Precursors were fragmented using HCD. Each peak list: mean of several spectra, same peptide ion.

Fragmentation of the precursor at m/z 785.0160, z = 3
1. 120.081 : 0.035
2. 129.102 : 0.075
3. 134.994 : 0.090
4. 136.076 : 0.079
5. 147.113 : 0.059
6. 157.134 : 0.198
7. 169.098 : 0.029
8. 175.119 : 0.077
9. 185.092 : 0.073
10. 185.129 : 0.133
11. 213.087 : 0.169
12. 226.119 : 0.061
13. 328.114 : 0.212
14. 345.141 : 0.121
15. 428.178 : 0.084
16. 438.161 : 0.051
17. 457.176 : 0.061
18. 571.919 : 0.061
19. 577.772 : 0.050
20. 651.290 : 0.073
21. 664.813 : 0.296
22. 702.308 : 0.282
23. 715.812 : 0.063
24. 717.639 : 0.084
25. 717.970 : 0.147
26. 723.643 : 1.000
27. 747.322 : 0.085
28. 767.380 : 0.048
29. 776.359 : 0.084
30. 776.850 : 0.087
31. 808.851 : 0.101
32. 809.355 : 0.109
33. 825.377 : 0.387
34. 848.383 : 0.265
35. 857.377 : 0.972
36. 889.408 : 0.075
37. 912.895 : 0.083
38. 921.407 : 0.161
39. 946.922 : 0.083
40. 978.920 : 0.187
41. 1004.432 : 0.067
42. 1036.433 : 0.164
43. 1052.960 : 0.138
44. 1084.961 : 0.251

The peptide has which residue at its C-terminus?
Arginine (R)

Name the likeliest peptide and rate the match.
1. LAPDDQPWEM(+15.99)GFAASREC(+57.02)TR: 0.99

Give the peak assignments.
120.081 immonium F
157.134 a2
169.098 int AP
175.119 y1
185.092 int PD-CO
185.129 b2
213.087 int PD
226.119 int QP
328.114 int PDD
577.772 y10^2+
651.290 y11^2+
715.812 y12^2+
723.643 y18^3+
747.322 y19^3+
776.850 y13-CH4SO^2+
808.851 y13^2+
809.355 y13^2+ isotope
825.377 y14-CH4SO^2+
857.377 y14^2+
889.408 y15-CH4SO^2+
912.895 y15-NH3^2+
921.407 y15^2+
946.922 y16-CH4SO^2+
978.920 y16^2+
1004.432 y17-CH4SO^2+
1036.433 y17^2+
1052.960 y18-CH4SO^2+
1084.961 y18^2+